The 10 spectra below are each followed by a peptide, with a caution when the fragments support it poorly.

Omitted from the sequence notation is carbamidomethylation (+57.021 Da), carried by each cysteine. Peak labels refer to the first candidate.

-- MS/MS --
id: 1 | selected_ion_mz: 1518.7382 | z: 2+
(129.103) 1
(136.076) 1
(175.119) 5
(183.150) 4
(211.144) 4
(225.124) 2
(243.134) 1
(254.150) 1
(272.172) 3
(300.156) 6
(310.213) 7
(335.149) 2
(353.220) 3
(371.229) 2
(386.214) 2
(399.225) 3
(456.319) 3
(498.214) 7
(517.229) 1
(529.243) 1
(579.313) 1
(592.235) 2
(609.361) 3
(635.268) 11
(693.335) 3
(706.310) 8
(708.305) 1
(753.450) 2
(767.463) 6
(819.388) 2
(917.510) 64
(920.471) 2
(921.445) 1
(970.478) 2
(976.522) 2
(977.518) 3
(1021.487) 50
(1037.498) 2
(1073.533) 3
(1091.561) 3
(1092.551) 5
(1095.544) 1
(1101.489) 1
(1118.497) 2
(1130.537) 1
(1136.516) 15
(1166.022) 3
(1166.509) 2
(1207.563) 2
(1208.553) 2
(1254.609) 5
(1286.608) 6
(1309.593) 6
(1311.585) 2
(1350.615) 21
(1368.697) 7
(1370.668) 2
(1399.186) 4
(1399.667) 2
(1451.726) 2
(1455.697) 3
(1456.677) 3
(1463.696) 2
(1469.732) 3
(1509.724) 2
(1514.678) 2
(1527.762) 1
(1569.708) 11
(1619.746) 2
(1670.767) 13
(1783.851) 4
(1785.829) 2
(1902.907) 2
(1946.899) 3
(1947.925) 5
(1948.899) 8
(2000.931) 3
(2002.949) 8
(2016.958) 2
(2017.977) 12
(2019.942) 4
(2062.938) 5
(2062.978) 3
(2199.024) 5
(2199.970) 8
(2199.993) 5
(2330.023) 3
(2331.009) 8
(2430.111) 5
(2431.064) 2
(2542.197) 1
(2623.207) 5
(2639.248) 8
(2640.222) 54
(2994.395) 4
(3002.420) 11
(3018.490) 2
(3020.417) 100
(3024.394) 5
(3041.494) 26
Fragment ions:
y8+ 1021.487
y4+ 635.268
y5+ 706.310
y3+ 498.214
b3+ 300.156
b11+ 1254.609
y1+ 175.119
b10+ 1091.561
b6+ 609.361
b4+ 399.225
b10-H2O+ 1073.533
y2+ 335.149
a4+ 371.229
b2-H2O+ 225.124
y9-NH3+ 1118.497
y6+ 819.388
b9+ 976.522
prec-H2O++ 1509.724
imm Y 136.076
b2+ 243.134
Candidates, best first:
  ELGVPIVMHDYLTGGFTANTTLAHYCR 99%
Modifications: only the fixed ones; Bond coverage: 14 of 26

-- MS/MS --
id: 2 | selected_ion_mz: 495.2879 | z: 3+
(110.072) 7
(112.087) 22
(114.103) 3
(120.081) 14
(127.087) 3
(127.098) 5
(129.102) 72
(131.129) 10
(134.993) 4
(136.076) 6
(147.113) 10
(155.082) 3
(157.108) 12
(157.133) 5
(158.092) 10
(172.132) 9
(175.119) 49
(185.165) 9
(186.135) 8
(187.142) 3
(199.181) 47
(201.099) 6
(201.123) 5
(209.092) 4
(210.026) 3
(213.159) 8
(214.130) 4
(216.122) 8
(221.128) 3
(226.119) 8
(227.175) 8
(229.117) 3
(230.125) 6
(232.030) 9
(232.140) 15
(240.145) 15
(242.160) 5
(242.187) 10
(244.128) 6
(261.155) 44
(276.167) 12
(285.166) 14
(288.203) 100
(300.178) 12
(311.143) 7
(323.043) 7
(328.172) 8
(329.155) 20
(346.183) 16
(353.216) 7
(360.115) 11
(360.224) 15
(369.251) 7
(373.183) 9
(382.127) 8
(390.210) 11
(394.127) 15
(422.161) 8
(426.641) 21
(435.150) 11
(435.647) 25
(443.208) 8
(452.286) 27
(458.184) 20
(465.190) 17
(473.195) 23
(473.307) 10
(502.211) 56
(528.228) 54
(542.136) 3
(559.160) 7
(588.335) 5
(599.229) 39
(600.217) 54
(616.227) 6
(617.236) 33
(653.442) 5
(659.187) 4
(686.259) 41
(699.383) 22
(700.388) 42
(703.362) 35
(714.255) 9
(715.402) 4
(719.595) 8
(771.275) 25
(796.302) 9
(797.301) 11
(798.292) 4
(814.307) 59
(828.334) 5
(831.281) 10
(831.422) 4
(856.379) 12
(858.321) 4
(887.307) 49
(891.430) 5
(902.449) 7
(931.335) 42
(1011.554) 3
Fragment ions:
y1-H2O+ 129.102
y2+ 261.155
y6+ 703.362
y3+ 360.224
y1+ 147.113
y4+ 473.307
b2+ 242.187
y8+ 902.449
y2-NH3+ 244.128
y5+ 588.335
y7+ 831.422
b9+ 1011.554
Candidates, best first:
  IKVLQAQDDLVNK 90%
Modifications: none; Bond coverage: 9 of 12

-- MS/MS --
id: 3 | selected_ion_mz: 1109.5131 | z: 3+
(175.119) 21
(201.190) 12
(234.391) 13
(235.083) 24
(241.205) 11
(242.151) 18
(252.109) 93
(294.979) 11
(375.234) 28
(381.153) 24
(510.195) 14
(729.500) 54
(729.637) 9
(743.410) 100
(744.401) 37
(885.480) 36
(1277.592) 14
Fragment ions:
y7+ 743.410
b2+ 252.109
y9+ 885.480
y3+ 375.234
b3+ 381.153
b2-NH3+ 235.083
y1+ 175.119
b4+ 510.195
Candidates, best first:
  NHEEEMLALRGQTGGDVNVEM(ox)DAAPGVDLSR 35%
  NHEEEM(ox)LALRGQTGGDVNVEMDAAPGVDLSR 20%
  anything else 45%

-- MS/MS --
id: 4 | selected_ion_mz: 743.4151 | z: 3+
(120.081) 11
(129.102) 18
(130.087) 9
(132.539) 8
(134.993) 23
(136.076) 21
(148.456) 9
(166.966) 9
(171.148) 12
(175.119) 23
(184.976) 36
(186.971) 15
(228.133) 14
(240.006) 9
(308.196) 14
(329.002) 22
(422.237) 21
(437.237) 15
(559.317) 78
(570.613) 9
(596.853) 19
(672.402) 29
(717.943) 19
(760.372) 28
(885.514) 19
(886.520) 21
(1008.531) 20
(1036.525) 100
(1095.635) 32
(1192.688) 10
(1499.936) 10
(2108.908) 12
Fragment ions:
b8+ 1036.525
y5+ 559.317
y10+ 1095.635
y6+ 672.402
b6+ 760.372
y1+ 175.119
internal PPIN 422.237
imm Y 136.076
y8+ 13C 886.520
a8+ 1008.531
y8+ 885.514
y11++ 596.853
b7++ 437.237
internal PPI 308.196
internal IN 228.133
y11+ 1192.688
Candidates, best first:
  (pyro)-QLHNRQIYPPINVLPSLSR 90%
Modifications: cyclisation to pyroglutamate on the N-terminus; Bond coverage: 8 of 18

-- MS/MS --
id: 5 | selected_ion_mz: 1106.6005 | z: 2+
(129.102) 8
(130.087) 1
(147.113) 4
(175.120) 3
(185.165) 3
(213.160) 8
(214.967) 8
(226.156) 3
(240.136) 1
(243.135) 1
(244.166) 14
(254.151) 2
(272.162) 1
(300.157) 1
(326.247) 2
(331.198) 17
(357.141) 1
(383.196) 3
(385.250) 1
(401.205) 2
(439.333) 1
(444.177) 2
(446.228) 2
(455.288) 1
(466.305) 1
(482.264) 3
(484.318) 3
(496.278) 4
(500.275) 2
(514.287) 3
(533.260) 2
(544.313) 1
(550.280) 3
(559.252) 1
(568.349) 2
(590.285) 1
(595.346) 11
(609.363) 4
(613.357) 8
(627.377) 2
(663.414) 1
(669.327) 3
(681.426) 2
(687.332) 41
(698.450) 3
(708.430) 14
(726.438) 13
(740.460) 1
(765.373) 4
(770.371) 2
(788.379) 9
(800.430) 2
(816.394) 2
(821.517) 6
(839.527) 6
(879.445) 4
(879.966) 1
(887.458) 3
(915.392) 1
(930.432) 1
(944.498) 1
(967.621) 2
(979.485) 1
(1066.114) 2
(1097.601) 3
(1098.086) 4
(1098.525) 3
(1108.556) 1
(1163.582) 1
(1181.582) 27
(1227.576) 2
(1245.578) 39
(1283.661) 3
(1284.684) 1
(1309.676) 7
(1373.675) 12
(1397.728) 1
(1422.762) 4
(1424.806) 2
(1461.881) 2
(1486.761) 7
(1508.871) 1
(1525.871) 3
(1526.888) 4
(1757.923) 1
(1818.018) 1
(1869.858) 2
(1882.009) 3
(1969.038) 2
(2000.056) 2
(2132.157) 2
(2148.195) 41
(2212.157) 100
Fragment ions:
y7+ 687.332
y12+ 1245.578
y12-CH4SO+ 1181.582
y3+ 331.198
y2+ 244.166
b7-H2O+ 708.430
b7+ 726.438
y13+ 1373.675
b6-H2O+ 595.346
y8+ 788.379
b6+ 613.357
y1-H2O+ 129.102
b2+ 213.160
y14+ 1486.761
y13-CH4SO+ 1309.676
b8+ 839.527
b8-H2O+ 821.517
b14+ 13C 1526.888
y14-CH4SO+ 1422.762
y1+ 147.113
prec-NH3++ 1098.086
b18+ 1882.009
prec-H2O++ 1097.601
y9+ 887.458
a2+ 185.165
b14+ 1525.871
y2-H2O+ 226.156
y7-H2O+ 669.327
a7+ 698.450
b3+ 326.247
b9+ 967.621
y5+ 533.260
b19+ 1969.038
b13+ 1424.806
y12-H2O+ 1227.576
internal LEGT 401.205
y4+ 446.228
internal PGSDS 444.177
b14-CH4SO+ 1461.881
y8-H2O+ 770.371
internal GTL-H2O 254.151
y15++ 800.430
y19+ 2000.056
internal GTL 272.162
internal PGSD 357.141
y17+ 1757.923
internal PNM(ox)VT 559.252
internal LE 243.135
y1-NH3+ 130.087
internal LEG 300.157
y6+ 590.285
b4+ 455.288
Candidates, best first:
  VLLEGTLLKPNM(ox)VTPGSDSPK 99%
Modifications: oxidation on M12; Bond coverage: 16 of 20

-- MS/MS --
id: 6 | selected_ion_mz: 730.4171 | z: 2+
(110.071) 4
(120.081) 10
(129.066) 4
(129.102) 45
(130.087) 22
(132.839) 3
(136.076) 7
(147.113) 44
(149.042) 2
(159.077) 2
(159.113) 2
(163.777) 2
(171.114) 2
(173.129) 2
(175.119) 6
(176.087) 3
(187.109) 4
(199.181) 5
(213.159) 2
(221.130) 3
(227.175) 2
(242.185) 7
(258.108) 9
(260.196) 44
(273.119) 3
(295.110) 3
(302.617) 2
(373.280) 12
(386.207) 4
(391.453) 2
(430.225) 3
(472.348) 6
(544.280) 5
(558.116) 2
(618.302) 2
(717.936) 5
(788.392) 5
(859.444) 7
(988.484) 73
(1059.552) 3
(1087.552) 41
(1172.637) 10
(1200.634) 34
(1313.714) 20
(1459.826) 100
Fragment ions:
prec+ 1459.826
b10+ 988.484
y1-H2O+ 129.102
y1+ 147.113
y2+ 260.196
b11+ 1087.552
b12+ 1200.634
y1-NH3+ 130.087
b13+ 1313.714
y3+ 373.280
a12+ 1172.637
imm F 120.081
internal AEG 258.108
b9+ 859.444
y2-H2O+ 242.185
y4+ 472.348
b11++ 544.280
internal IL-CO 199.181
internal GA 129.066
a11+ 1059.552
b9++ 430.225
internal VI 213.159
internal IL 227.175
b6+ 618.302
internal LG 171.114
Candidates, best first:
  RAEGGFLGAEVILK 99%
Modifications: none; Bond coverage: 6 of 13

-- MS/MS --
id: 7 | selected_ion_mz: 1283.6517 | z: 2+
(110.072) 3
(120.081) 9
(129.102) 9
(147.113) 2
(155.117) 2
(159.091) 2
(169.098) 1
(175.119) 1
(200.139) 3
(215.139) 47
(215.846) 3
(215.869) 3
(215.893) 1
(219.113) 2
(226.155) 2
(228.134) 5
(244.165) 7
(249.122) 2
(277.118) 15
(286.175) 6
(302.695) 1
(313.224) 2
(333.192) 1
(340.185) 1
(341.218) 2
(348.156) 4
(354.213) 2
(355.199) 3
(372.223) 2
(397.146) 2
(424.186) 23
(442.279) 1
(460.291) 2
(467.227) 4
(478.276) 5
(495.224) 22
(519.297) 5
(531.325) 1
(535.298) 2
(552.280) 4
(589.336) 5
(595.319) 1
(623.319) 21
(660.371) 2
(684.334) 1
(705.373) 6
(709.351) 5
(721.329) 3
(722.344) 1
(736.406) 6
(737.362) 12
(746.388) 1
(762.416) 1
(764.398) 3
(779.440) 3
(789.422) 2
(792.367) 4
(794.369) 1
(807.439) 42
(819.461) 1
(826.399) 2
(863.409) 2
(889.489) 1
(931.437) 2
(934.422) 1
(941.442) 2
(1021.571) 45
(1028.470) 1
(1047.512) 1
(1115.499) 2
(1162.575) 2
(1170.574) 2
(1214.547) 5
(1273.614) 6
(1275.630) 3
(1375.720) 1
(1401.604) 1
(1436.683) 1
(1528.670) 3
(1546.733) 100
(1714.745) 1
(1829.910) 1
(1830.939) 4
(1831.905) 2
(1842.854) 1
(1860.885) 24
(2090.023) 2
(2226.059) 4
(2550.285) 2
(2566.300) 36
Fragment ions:
b15-H2O+ 1546.733
prec+ 2566.300
b7+ 737.362
imm F 120.081
y1-H2O+ 129.102
y2+ 244.165
y5+ 705.373
b14-H2O++ 709.351
b4+ 478.276
y4+ 519.297
b2+ 228.134
y20+ 2226.059
y3-NH3+ 355.199
imm H 110.072
a2+ 200.139
y3-H2O+ 354.213
b5+ 535.298
a3+ 313.224
imm W 159.091
y3+ 372.223
y1+ 147.113
b3+ 341.218
internal HGSD 397.146
y2-H2O+ 226.155
y16+ 1829.910
b8+ 794.369
y7+ 889.489
Candidates, best first:
  NIIHGSDGPETAKDEIALWFQPK 99%
Modifications: none; Bond coverage: 12 of 22

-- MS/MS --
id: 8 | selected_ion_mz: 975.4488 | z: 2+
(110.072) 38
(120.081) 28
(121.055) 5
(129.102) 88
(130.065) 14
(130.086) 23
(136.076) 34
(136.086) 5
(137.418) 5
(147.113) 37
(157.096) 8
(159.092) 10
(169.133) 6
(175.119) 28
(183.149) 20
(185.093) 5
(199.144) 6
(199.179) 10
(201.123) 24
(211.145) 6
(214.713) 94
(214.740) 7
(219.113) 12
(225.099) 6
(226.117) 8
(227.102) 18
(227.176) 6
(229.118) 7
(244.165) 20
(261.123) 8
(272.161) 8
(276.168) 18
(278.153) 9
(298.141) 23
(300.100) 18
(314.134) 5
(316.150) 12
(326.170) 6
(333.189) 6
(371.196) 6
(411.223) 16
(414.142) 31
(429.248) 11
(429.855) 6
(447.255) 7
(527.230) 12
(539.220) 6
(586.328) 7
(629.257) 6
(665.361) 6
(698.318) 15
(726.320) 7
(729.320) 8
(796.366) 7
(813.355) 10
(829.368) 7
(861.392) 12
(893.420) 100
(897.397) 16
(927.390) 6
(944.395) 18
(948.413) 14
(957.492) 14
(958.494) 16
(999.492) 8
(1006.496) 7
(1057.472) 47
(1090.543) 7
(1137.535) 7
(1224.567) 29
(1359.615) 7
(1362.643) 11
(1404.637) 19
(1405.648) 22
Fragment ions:
y8+ 893.420
y1-H2O+ 129.102
b9+ 1057.472
imm H 110.072
y1+ 147.113
y11+ 1224.567
a2+ 201.123
y1-NH3+ 130.086
b3-H2O+ 298.141
b8+ 944.395
b4-H2O+ 411.223
y15++ 861.392
b3+ 316.150
b7+ 813.355
y2+ 278.153
y2-NH3+ 261.123
y9+ 1006.496
y7+ 796.366
b2+ 229.118
y10+ 1137.535
b6+ 726.320
Candidates, best first:
  DLSLCHSMIPLGSCTMK 99%
Modifications: only the fixed ones; Bond coverage: 9 of 16

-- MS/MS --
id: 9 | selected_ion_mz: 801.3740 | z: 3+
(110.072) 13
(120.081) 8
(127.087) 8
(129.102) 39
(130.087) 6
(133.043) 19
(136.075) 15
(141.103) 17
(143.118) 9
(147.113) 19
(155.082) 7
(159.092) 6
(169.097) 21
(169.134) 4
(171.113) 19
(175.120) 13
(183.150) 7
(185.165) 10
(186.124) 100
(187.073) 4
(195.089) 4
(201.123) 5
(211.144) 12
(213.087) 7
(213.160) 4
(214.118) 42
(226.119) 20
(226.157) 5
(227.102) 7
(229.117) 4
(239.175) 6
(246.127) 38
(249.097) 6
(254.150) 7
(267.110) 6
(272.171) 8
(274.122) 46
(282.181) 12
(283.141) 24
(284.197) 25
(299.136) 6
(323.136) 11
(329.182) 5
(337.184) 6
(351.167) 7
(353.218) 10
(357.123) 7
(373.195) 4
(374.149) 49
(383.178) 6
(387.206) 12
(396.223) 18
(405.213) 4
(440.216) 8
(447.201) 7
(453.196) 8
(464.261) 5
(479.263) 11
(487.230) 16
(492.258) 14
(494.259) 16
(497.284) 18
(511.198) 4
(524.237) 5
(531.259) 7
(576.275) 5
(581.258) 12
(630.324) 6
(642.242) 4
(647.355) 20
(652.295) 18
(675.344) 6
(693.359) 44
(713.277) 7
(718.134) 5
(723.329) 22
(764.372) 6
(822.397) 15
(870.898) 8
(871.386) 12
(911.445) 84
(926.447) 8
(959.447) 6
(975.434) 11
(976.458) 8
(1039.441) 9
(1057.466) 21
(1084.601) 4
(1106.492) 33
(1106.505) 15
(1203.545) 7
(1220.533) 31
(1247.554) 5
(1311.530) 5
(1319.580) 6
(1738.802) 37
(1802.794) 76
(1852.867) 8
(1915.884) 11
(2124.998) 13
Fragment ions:
a2+ 186.124
y18+ 1802.794
b3+ 374.149
internal AAM 274.122
b2+ 214.118
y1-H2O+ 129.102
y18-CH4SO+ 1738.802
internal NPA 283.141
imm C(cam) 133.043
y1+ 147.113
b4+ 487.230
internal PVSAH 492.258
y21-CH4SO+ 2124.998
imm H 110.072
internal CII 387.206
y19+ 1915.884
y10-CH4SO+ 975.434
y10+ 1039.441
y4-CH4SO+ 447.201
y6+ 713.277
y3+ 351.167
b3-NH3+ 357.123
y1-NH3+ 130.087
y13-CH4SO+ 1247.554
y13+ 1311.530
y5+ 642.242
y4+ 511.198
Candidates, best first:
  NVCIIPVSAHGTNPASAAMCGM(ox)K 98%
Modifications: oxidation on M22; Bond coverage: 11 of 22

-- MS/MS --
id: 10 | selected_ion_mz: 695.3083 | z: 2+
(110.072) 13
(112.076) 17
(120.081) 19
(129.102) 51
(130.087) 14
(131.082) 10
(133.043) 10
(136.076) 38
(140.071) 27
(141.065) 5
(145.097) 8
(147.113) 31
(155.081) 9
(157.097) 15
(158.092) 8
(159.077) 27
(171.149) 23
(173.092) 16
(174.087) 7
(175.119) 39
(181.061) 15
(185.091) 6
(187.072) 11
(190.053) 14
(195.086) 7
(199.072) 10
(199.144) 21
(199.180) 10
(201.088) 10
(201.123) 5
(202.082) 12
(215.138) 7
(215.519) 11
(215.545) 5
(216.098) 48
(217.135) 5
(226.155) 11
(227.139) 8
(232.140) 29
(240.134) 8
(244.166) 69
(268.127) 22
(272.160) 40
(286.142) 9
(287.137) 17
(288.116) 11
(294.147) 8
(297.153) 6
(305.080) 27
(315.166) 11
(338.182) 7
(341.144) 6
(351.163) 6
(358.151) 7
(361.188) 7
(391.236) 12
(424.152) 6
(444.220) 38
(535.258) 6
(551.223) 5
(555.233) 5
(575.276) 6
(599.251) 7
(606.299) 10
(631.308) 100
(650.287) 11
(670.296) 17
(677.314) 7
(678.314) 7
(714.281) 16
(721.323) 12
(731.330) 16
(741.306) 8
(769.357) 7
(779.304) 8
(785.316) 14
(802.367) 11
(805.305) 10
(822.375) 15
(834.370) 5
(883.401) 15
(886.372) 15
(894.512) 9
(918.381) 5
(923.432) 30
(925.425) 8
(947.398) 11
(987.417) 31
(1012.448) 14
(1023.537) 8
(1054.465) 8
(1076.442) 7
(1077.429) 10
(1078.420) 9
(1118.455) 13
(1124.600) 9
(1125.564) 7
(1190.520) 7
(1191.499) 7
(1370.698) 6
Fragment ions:
a3+ 244.166
b3+ 272.160
y1+ 175.119
imm Y 136.076
y8+ 987.417
b2+ 159.077
y5+ 714.281
y7-CH4SO+ 822.375
y7+ 886.372
y6+ 785.316
y9+ 1118.455
y6-CH4SO+ 721.323
y5-CH4SO+ 650.287
a2+ 131.082
y9-CH4SO+ 1054.465
y1-NH3+ 158.092
b2-H2O+ 141.065
y4+ 551.223
Candidates, best first:
  SALMTTAYNM(ox)DR 99%
Modifications: oxidation on M10; Bond coverage: 8 of 11

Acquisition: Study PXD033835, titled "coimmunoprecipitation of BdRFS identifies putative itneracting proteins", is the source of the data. Taxonomy: Brachypodium distachyon. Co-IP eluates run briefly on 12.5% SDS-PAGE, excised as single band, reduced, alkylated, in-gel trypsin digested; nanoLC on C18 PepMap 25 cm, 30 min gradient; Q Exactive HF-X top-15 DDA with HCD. Peptides were generated by digestion with trypsin. The peak lists were processed by MaxQuant, which moves fragments of known charge to their 1+ m/z.